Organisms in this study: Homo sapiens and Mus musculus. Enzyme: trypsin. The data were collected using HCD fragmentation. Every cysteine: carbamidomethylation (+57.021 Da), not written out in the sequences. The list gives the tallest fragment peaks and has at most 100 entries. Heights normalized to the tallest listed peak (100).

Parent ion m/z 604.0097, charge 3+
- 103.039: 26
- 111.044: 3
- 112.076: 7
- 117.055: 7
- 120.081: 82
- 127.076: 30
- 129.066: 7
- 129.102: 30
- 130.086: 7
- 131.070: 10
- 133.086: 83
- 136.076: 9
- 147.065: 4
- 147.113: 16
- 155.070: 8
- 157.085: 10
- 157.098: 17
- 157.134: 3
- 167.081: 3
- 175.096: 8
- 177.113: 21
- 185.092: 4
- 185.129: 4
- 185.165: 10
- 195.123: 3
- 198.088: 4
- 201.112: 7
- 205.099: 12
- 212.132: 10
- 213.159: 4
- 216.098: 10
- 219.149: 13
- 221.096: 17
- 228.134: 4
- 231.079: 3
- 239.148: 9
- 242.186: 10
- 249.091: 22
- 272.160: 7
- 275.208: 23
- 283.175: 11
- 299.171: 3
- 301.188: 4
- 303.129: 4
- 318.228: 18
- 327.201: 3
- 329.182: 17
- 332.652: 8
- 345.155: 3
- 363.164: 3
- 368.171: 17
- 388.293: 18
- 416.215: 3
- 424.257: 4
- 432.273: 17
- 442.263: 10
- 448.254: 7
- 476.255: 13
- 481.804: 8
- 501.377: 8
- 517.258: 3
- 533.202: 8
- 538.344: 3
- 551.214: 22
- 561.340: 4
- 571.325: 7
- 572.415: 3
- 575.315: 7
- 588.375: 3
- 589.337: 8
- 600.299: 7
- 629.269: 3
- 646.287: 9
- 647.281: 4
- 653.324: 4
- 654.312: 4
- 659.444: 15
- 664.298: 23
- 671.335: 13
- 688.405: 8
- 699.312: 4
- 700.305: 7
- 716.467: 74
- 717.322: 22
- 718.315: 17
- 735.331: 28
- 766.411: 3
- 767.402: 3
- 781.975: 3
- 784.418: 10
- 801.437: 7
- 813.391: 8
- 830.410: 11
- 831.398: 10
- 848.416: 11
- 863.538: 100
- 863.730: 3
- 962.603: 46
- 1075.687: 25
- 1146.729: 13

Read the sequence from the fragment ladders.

The precursor sits at m/z 604.0097 with charge 3+, so the neutral mass is 1809.007 Da.

y series, read from the C-terminus, starting from water plus a proton (19.018):
y1 147.113: +128.095 = K
y2 275.208: +128.095 = K
y3 388.293: +113.085 = L/I
y4 501.377: +113.084 = L/I
y5 572.415: +71.038 = A
y6 659.444: +87.029 = S
y7 716.467: +57.023 = G
y8 863.538: +147.071 = F
y9 962.603: +99.065 = V
y10 1075.687: +113.084 = L/I
y11 1146.729: +71.042 = A
Gap between the last y ion and the whole peptide (MH+): 663.29 = a stretch that the mass alone does not identify

In the b series, reading runs from the N-terminus and begins at a proton (1.007):
b2 249.091: +248.084 = a gap (could be M(+15.99) + T, in either order)
b(n) 551.214: +302.123 = a stretch that the mass alone does not identify
b(n) 664.298: +113.084 = L/I
b(n) 735.331: +71.033 = A
b(n) 848.416: +113.085 = L/I

So far the sequence reads <248.084><302.123>LALVFGSALLKK, with masses in place of the unread parts. Leu and Ile weigh the same, so both are written L.

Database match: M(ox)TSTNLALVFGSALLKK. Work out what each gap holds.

248.084: M(ox)T, 248.083 by calculation
302.123: STN, 302.123 by calculation
Its calculated mass is 1809.007 Da, and the precursor gives 1809.007.

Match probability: 0.99
Matched peaks: 863.538 -> y8; 120.081 -> F immonium; 716.467 -> y7; 962.603 -> y9; 129.102 -> y1-18; 735.331 -> b7; 1075.687 -> y10; 664.298 -> b6; 275.208 -> y2; 717.322 -> b7-18; 551.214 -> b5; 249.091 -> b2; 388.293 -> y3; 221.096 -> a2; 432.273 -> y8^2; 718.315 -> b7-17; 329.182 -> int(TNL); 147.113 -> y1; 659.444 -> y6; 1146.729 -> y11; 671.335 -> b7-64; 205.099 -> int(FG); 830.410 -> b8-18; 848.416 -> b8; 831.398 -> b8-17; 216.098 -> int(TN); 784.418 -> b8-64; 185.165 -> int(LV-28); 242.186 -> int(LK); 646.287 -> b6-18; 501.377 -> y4; 533.202 -> b5-18; 481.804 -> y9^2; 600.299 -> b6-64; 272.160 -> int(SAL); 130.086 -> y1-17; 303.129 -> int(STN); 185.129 -> int(LA); 185.092 -> b2-64; 213.159 -> int(LV); 198.088 -> int(TN-18); 228.134 -> int(NL); 363.164 -> int(FGSA); 416.215 -> int(STNL); 572.415 -> y5; 299.171 -> int(NLA); 231.079 -> b2-18; 538.344 -> y10^2; 157.134 -> int(LA-28)